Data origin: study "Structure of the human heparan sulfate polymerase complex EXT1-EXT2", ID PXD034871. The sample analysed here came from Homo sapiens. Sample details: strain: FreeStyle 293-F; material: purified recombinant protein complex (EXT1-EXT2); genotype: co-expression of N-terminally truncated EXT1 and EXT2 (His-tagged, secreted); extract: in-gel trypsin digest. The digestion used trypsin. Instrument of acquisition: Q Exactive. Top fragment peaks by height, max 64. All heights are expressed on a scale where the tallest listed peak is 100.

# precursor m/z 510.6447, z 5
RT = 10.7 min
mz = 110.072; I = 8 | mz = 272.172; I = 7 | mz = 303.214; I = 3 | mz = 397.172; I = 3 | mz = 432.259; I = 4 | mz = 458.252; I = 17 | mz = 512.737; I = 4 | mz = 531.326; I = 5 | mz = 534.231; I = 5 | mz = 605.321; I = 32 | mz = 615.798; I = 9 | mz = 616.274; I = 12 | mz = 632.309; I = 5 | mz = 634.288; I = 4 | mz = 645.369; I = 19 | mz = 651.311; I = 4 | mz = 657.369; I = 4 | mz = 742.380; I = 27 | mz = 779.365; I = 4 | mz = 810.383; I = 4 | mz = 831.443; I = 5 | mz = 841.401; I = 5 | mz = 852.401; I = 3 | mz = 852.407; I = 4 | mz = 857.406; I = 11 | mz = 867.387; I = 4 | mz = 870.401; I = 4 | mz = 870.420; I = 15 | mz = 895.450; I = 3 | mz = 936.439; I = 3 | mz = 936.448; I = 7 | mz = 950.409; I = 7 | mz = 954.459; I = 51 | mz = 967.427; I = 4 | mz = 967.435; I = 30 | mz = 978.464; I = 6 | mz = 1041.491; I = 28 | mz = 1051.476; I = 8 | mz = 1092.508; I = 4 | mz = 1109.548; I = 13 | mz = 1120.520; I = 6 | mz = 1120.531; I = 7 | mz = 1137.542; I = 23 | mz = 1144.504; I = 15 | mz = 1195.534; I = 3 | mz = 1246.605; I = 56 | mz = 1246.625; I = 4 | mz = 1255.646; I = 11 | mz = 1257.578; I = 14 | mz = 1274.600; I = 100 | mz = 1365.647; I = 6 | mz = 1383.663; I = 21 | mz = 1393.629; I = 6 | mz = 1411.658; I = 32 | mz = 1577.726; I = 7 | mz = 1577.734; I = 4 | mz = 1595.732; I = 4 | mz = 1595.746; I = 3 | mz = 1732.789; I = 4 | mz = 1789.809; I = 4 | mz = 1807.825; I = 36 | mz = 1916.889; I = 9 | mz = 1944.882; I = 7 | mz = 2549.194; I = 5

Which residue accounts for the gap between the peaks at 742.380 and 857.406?
The spacing of 115.026 matches aspartate (D), whose residue mass is 115.027.

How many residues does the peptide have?
21 residues in total.

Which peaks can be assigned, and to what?
immonium H (110.072); y2 (272.172); internal-PSPD (397.172); y3 (458.252); b9++ (512.737); internal-PSPDH (534.231); y4 (605.321); y5 (742.380); b7 (852.407); y6 (857.406); y7-H2O (936.448); b8-NH3 (950.409); y7 (954.459); b8 (967.435); y8 (1041.491); a10 (1109.548); b10-NH3 (1120.520); y9-H2O (1120.531); b10 (1137.542); a11 (1246.605); b11-NH3 (1257.578); b11 (1274.600); a12 (1383.663); b12 (1411.658); b14-H2O (1577.734); b14 (1595.746); b16-H2O (1789.809); b16 (1807.825); a17 (1916.889); b17 (1944.882); prec (2549.194)

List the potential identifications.
1) REEHSGRN[Deamidated]GLHHPSPDHFWPR (prob. 98%)

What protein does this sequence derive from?
Exostosin-1 (EXT1, Q16394), residues 37 to 57.

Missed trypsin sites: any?
Yes, 2; the enzyme did not cut after R1 and R7.

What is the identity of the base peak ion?
m/z 1274.600 is labelled b11, which refers to the first 11 residues (REEHSGRNGLH), charge 1+.